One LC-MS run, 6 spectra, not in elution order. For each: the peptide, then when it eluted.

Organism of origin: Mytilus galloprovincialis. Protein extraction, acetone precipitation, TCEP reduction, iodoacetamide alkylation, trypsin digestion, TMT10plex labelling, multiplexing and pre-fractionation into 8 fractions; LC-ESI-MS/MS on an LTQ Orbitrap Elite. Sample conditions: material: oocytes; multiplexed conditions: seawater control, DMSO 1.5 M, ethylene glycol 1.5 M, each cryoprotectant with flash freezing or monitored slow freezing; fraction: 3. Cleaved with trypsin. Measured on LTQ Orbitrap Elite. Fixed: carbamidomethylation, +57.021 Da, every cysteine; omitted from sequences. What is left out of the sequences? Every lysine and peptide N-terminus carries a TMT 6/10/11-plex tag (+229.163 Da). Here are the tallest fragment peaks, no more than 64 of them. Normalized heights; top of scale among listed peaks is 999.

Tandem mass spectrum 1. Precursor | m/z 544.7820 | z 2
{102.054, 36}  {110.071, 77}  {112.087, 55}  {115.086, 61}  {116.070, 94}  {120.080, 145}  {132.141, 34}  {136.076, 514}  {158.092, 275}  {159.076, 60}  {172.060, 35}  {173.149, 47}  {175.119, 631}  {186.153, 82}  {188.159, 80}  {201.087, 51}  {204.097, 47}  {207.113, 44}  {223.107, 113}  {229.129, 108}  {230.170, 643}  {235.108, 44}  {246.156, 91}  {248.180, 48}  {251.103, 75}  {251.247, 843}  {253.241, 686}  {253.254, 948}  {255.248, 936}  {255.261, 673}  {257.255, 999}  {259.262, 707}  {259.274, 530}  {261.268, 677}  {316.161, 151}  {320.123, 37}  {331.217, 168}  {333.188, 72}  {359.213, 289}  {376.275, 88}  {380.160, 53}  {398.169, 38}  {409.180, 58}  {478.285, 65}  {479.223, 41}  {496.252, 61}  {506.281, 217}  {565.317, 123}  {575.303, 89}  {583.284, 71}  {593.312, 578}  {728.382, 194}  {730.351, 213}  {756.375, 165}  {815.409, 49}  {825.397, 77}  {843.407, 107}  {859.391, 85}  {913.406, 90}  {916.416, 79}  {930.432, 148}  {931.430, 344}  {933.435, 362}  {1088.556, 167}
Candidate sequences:
1) EFSYSAR, 0.99
Fragment assignments:
{102.054, 36}(imm E)  {110.071, 77}(unknown)  {112.087, 55}(imm R-NH3)  {115.086, 61}(unknown)  {116.070, 94}(unknown)  {120.080, 145}(imm F)  {132.141, 34}(unknown)  {136.076, 514}(imm Y)  {158.092, 275}(y1-NH3)  {159.076, 60}(unknown)  {172.060, 35}(unknown)  {173.149, 47}(unknown)  {175.119, 631}(y1)  {186.153, 82}(unknown)  {188.159, 80}(unknown)  {201.087, 51}(unknown)  {204.097, 47}(unknown)  {207.113, 44}(unknown)  {223.107, 113}(unknown)  {229.129, 108}(y2-NH3)  {230.170, 643}(cleaved tag)  {235.108, 44}(unknown)  {246.156, 91}(y2)  {248.180, 48}(unknown)  {251.103, 75}(unknown)  {251.247, 843}(unknown)  {253.241, 686}(unknown)  {253.254, 948}(unknown)  {255.248, 936}(unknown)  {255.261, 673}(unknown)  {257.255, 999}(unknown)  {259.262, 707}(unknown)  {259.274, 530}(unknown)  {261.268, 677}(unknown)  {316.161, 151}(y3-NH3)  {320.123, 37}(unknown)  {331.217, 168}(a1)  {333.188, 72}(y3)  {359.213, 289}(b1)  {376.275, 88}(unknown)  {380.160, 53}(internal FSY-H2O)  {398.169, 38}(internal FSY)  {409.180, 58}(unknown)  {478.285, 65}(a2)  {479.223, 41}(y4-NH3)  {496.252, 61}(y4)  {506.281, 217}(b2)  {565.317, 123}(a3)  {575.303, 89}(b3-H2O)  {583.284, 71}(y5)  {593.312, 578}(b3)  {728.382, 194}(a4)  {730.351, 213}(y6)  {756.375, 165}(b4)  {815.409, 49}(a5)  {825.397, 77}(b5-H2O)  {843.407, 107}(b5)  {859.391, 85}(unknown)  {913.406, 90}(unknown)  {916.416, 79}(unknown)  {930.432, 148}(unknown)  {931.430, 344}(unknown)  {933.435, 362}(unknown)  {1088.556, 167}(p)
Eluted at 73.5 min

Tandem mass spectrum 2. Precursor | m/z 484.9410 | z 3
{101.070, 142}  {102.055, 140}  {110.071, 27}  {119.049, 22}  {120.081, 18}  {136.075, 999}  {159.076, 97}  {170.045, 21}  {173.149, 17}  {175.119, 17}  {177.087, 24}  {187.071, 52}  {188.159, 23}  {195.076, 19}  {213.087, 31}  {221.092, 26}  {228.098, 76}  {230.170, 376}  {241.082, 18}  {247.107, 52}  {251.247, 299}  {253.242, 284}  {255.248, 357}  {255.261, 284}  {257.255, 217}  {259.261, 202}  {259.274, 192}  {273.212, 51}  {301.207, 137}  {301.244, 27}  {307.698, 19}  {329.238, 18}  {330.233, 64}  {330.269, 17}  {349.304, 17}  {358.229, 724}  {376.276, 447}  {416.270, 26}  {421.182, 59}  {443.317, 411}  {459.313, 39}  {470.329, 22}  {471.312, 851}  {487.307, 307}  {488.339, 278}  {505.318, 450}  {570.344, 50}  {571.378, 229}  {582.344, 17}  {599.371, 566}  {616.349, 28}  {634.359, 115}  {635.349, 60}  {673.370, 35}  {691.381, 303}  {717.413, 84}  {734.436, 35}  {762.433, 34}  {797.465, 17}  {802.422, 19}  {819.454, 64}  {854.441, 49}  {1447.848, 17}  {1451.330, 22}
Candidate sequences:
1) AGLQYGEEK, 0.99
Fragment assignments:
{101.070, 142}(imm Q)  {102.055, 140}(imm E)  {110.071, 27}(unknown)  {119.049, 22}(unknown)  {120.081, 18}(unknown)  {136.075, 999}(imm Y)  {159.076, 97}(internal GE-CO)  {170.045, 21}(unknown)  {173.149, 17}(unknown)  {175.119, 17}(unknown)  {177.087, 24}(unknown)  {187.071, 52}(internal GE)  {188.159, 23}(unknown)  {195.076, 19}(unknown)  {213.087, 31}(unknown)  {221.092, 26}(internal YG)  {228.098, 76}(unknown)  {230.170, 376}(cleaved tag)  {241.082, 18}(unknown)  {247.107, 52}(unknown)  {251.247, 299}(unknown)  {253.242, 284}(unknown)  {255.248, 357}(unknown)  {255.261, 284}(unknown)  {257.255, 217}(unknown)  {259.261, 202}(unknown)  {259.274, 192}(unknown)  {273.212, 51}(a1)  {301.207, 137}(b1)  {301.244, 27}(unknown)  {307.698, 19}(unknown)  {329.238, 18}(unknown)  {330.233, 64}(a2)  {330.269, 17}(unknown)  {349.304, 17}(unknown)  {358.229, 724}(b2)  {376.276, 447}(y1)  {416.270, 26}(unknown)  {421.182, 59}(unknown)  {443.317, 411}(a3)  {459.313, 39}(unknown)  {470.329, 22}(unknown)  {471.312, 851}(b3)  {487.307, 307}(y2-H2O)  {488.339, 278}(unknown)  {505.318, 450}(y2)  {570.344, 50}(unknown)  {571.378, 229}(a4)  {582.344, 17}(b4-NH3)  {599.371, 566}(b4)  {616.349, 28}(y3-H2O)  {634.359, 115}(y3)  {635.349, 60}(unknown)  {673.370, 35}(y4-H2O)  {691.381, 303}(y4)  {717.413, 84}(unknown)  {734.436, 35}(a5)  {762.433, 34}(b5)  {797.465, 17}(unknown)  {802.422, 19}(b6-NH3)  {819.454, 64}(b6)  {854.441, 49}(y5)  {1447.848, 17}(unknown)  {1451.330, 22}(unknown)
Eluted at 82.2 min

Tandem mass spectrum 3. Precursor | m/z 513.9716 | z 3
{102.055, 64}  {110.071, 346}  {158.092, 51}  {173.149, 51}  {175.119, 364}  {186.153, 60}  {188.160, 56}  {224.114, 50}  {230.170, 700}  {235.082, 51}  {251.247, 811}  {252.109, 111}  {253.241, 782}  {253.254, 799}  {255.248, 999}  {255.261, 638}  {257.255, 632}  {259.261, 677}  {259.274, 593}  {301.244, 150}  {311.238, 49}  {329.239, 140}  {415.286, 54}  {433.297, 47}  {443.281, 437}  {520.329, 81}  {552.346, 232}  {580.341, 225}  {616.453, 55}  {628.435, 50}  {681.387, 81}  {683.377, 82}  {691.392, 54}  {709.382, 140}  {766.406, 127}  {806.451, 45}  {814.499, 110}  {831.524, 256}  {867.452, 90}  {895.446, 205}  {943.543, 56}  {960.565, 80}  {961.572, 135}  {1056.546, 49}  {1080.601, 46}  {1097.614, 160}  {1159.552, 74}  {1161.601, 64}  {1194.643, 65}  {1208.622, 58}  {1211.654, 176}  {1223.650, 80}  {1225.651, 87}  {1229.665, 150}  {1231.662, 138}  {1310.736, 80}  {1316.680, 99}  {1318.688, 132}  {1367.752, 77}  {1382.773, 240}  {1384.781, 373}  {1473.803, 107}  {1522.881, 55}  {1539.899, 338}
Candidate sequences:
1) VNHEGEIKR, 0.99
Fragment assignments:
{102.055, 64}(imm E)  {110.071, 346}(imm H)  {158.092, 51}(y1-NH3)  {173.149, 51}(unknown)  {175.119, 364}(y1)  {186.153, 60}(unknown)  {188.160, 56}(unknown)  {224.114, 50}(unknown)  {230.170, 700}(cleaved tag)  {235.082, 51}(unknown)  {251.247, 811}(unknown)  {252.109, 111}(unknown)  {253.241, 782}(unknown)  {253.254, 799}(unknown)  {255.248, 999}(unknown)  {255.261, 638}(unknown)  {257.255, 632}(unknown)  {259.261, 677}(unknown)  {259.274, 593}(unknown)  {301.244, 150}(a1)  {311.238, 49}(unknown)  {329.239, 140}(b1)  {415.286, 54}(a2)  {433.297, 47}(unknown)  {443.281, 437}(b2)  {520.329, 81}(unknown)  {552.346, 232}(a3)  {580.341, 225}(b3)  {616.453, 55}(unknown)  {628.435, 50}(y3-NH3)  {681.387, 81}(a4)  {683.377, 82}(unknown)  {691.392, 54}(unknown)  {709.382, 140}(b4)  {766.406, 127}(b5)  {806.451, 45}(unknown)  {814.499, 110}(y5-NH3)  {831.524, 256}(y5)  {867.452, 90}(a6)  {895.446, 205}(b6)  {943.543, 56}(y6-NH3)  {960.565, 80}(y6)  {961.572, 135}(unknown)  {1056.546, 49}(unknown)  {1080.601, 46}(y7-NH3)  {1097.614, 160}(unknown)  {1159.552, 74}(unknown)  {1161.601, 64}(unknown)  {1194.643, 65}(y8-NH3)  {1208.622, 58}(unknown)  {1211.654, 176}(unknown)  {1223.650, 80}(unknown)  {1225.651, 87}(unknown)  {1229.665, 150}(unknown)  {1231.662, 138}(unknown)  {1310.736, 80}(unknown)  {1316.680, 99}(unknown)  {1318.688, 132}(unknown)  {1367.752, 77}(unknown)  {1382.773, 240}(unknown)  {1384.781, 373}(unknown)  {1473.803, 107}(unknown)  {1522.881, 55}(unknown)  {1539.899, 338}(p)
Eluted at 42.3 min

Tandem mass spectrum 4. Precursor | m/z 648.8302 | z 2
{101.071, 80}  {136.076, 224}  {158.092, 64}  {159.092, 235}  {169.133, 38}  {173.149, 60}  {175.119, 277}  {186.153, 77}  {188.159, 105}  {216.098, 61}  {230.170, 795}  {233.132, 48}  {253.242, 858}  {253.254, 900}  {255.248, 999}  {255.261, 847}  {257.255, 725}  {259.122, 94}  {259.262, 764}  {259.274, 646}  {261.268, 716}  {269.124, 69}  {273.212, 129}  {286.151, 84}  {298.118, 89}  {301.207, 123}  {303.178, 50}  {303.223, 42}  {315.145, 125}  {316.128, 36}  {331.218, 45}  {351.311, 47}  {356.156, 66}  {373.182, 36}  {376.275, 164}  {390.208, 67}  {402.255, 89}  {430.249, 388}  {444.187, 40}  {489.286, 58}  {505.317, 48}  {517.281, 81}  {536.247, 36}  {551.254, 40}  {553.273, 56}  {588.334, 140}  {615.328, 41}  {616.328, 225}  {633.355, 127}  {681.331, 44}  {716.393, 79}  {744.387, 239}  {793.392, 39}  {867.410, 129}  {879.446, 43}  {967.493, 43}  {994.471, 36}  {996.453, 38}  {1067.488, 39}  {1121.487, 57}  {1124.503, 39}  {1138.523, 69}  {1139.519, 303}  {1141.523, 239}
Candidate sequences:
1) AEWQYSQR, 0.99
Fragment assignments:
{101.071, 80}(imm Q)  {136.076, 224}(imm Y)  {158.092, 64}(y1-NH3)  {159.092, 235}(imm W)  {169.133, 38}(unknown)  {173.149, 60}(unknown)  {175.119, 277}(y1)  {186.153, 77}(unknown)  {188.159, 105}(unknown)  {216.098, 61}(unknown)  {230.170, 795}(cleaved tag)  {233.132, 48}(unknown)  {253.242, 858}(unknown)  {253.254, 900}(unknown)  {255.248, 999}(unknown)  {255.261, 847}(unknown)  {257.255, 725}(unknown)  {259.122, 94}(unknown)  {259.262, 764}(unknown)  {259.274, 646}(unknown)  {261.268, 716}(unknown)  {269.124, 69}(unknown)  {273.212, 129}(a1)  {286.151, 84}(y2-NH3)  {298.118, 89}(unknown)  {301.207, 123}(b1)  {303.178, 50}(y2)  {303.223, 42}(unknown)  {315.145, 125}(unknown)  {316.128, 36}(unknown)  {331.218, 45}(unknown)  {351.311, 47}(unknown)  {356.156, 66}(unknown)  {373.182, 36}(y3-NH3)  {376.275, 164}(unknown)  {390.208, 67}(y3)  {402.255, 89}(a2)  {430.249, 388}(b2)  {444.187, 40}(internal EWQ)  {489.286, 58}(unknown)  {505.317, 48}(unknown)  {517.281, 81}(unknown)  {536.247, 36}(y4-NH3)  {551.254, 40}(unknown)  {553.273, 56}(y4)  {588.334, 140}(a3)  {615.328, 41}(unknown)  {616.328, 225}(b3)  {633.355, 127}(unknown)  {681.331, 44}(y5)  {716.393, 79}(a4)  {744.387, 239}(b4)  {793.392, 39}(unknown)  {867.410, 129}(y6)  {879.446, 43}(unknown)  {967.493, 43}(unknown)  {994.471, 36}(unknown)  {996.453, 38}(y7)  {1067.488, 39}(unknown)  {1121.487, 57}(unknown)  {1124.503, 39}(unknown)  {1138.523, 69}(unknown)  {1139.519, 303}(unknown)  {1141.523, 239}(unknown)
Eluted at 76.2 min

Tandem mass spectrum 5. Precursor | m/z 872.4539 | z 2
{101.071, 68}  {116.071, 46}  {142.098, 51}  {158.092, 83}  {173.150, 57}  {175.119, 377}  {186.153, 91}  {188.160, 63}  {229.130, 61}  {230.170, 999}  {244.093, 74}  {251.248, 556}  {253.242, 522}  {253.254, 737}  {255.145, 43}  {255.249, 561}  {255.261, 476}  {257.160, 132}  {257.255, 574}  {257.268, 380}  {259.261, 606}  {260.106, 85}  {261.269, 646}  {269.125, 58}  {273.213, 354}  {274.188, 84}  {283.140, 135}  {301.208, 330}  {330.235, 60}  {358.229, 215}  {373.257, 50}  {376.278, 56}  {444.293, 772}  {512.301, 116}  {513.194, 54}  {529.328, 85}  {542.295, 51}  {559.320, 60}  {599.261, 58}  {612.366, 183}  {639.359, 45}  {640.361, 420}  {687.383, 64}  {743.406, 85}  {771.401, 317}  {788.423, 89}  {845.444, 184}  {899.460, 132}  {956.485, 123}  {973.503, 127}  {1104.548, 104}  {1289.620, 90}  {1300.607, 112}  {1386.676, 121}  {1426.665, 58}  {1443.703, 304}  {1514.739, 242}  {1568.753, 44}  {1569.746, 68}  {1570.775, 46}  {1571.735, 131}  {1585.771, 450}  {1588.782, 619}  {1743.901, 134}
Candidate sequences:
1) AGPGQMQGTQDAVVR, 0.99
Fragment assignments:
{101.071, 68}(imm Q)  {116.071, 46}(unknown)  {142.098, 51}(unknown)  {158.092, 83}(y1-NH3)  {173.150, 57}(unknown)  {175.119, 377}(y1)  {186.153, 91}(unknown)  {188.160, 63}(unknown)  {229.130, 61}(unknown)  {230.170, 999}(cleaved tag)  {244.093, 74}(unknown)  {251.248, 556}(unknown)  {253.242, 522}(unknown)  {253.254, 737}(unknown)  {255.145, 43}(unknown)  {255.249, 561}(unknown)  {255.261, 476}(unknown)  {257.160, 132}(y2-NH3)  {257.255, 574}(unknown)  {257.268, 380}(unknown)  {259.261, 606}(unknown)  {260.106, 85}(unknown)  {261.269, 646}(unknown)  {269.125, 58}(unknown)  {273.213, 354}(a1)  {274.188, 84}(y2)  {283.140, 135}(internal PGQ)  {301.208, 330}(b1)  {330.235, 60}(a2)  {358.229, 215}(b2)  {373.257, 50}(y3)  {376.278, 56}(unknown)  {444.293, 772}(y4)  {512.301, 116}(b4)  {513.194, 54}(unknown)  {529.328, 85}(unknown)  {542.295, 51}(y5-NH3)  {559.320, 60}(y5)  {599.261, 58}(internal PGQMQG)  {612.366, 183}(a5)  {639.359, 45}(unknown)  {640.361, 420}(b5)  {687.383, 64}(y6)  {743.406, 85}(a6)  {771.401, 317}(b6)  {788.423, 89}(y7)  {845.444, 184}(y8)  {899.460, 132}(b7)  {956.485, 123}(b8)  {973.503, 127}(y9)  {1104.548, 104}(y10)  {1289.620, 90}(y12)  {1300.607, 112}(b11)  {1386.676, 121}(y13)  {1426.665, 58}(y14-NH3)  {1443.703, 304}(y14)  {1514.739, 242}(unknown)  {1568.753, 44}(unknown)  {1569.746, 68}(unknown)  {1570.775, 46}(unknown)  {1571.735, 131}(unknown)  {1585.771, 450}(unknown)  {1588.782, 619}(unknown)  {1743.901, 134}(p)
Eluted at 74.2 min

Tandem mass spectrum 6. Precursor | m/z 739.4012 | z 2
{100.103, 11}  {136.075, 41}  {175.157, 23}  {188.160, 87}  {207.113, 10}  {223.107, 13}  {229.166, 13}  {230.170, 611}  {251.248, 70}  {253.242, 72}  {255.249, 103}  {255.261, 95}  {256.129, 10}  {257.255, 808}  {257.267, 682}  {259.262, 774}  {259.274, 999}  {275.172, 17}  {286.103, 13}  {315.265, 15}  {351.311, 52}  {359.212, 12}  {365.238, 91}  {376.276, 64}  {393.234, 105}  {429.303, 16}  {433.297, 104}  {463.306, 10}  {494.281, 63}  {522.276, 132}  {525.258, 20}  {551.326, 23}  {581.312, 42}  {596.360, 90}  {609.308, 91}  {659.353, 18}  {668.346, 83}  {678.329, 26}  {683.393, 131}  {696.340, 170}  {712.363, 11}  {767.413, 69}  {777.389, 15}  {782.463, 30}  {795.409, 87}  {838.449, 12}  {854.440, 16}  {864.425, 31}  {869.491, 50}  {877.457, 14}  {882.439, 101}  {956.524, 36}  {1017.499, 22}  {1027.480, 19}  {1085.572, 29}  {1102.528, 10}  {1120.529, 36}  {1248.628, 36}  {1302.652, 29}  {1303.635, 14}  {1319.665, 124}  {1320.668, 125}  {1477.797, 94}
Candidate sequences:
1) YESSVSYGK, 0.99
Fragment assignments:
{100.103, 11}(unknown)  {136.075, 41}(imm Y)  {175.157, 23}(unknown)  {188.160, 87}(unknown)  {207.113, 10}(unknown)  {223.107, 13}(unknown)  {229.166, 13}(unknown)  {230.170, 611}(cleaved tag)  {251.248, 70}(unknown)  {253.242, 72}(unknown)  {255.249, 103}(unknown)  {255.261, 95}(unknown)  {256.129, 10}(unknown)  {257.255, 808}(unknown)  {257.267, 682}(unknown)  {259.262, 774}(unknown)  {259.274, 999}(unknown)  {275.172, 17}(unknown)  {286.103, 13}(unknown)  {315.265, 15}(unknown)  {351.311, 52}(unknown)  {359.212, 12}(unknown)  {365.238, 91}(a1)  {376.276, 64}(y1)  {393.234, 105}(b1)  {429.303, 16}(unknown)  {433.297, 104}(y2)  {463.306, 10}(unknown)  {494.281, 63}(a2)  {522.276, 132}(b2)  {525.258, 20}(unknown)  {551.326, 23}(unknown)  {581.312, 42}(a3)  {596.360, 90}(y3)  {609.308, 91}(b3)  {659.353, 18}(unknown)  {668.346, 83}(a4)  {678.329, 26}(b4-H2O)  {683.393, 131}(y4)  {696.340, 170}(b4)  {712.363, 11}(unknown)  {767.413, 69}(a5)  {777.389, 15}(unknown)  {782.463, 30}(y5)  {795.409, 87}(b5)  {838.449, 12}(unknown)  {854.440, 16}(a6)  {864.425, 31}(b6-H2O)  {869.491, 50}(y6)  {877.457, 14}(unknown)  {882.439, 101}(b6)  {956.524, 36}(y7)  {1017.499, 22}(unknown)  {1027.480, 19}(unknown)  {1085.572, 29}(y8)  {1102.528, 10}(b8)  {1120.529, 36}(unknown)  {1248.628, 36}(unknown)  {1302.652, 29}(unknown)  {1303.635, 14}(unknown)  {1319.665, 124}(unknown)  {1320.668, 125}(unknown)  {1477.797, 94}(p)
Eluted at 83.3 min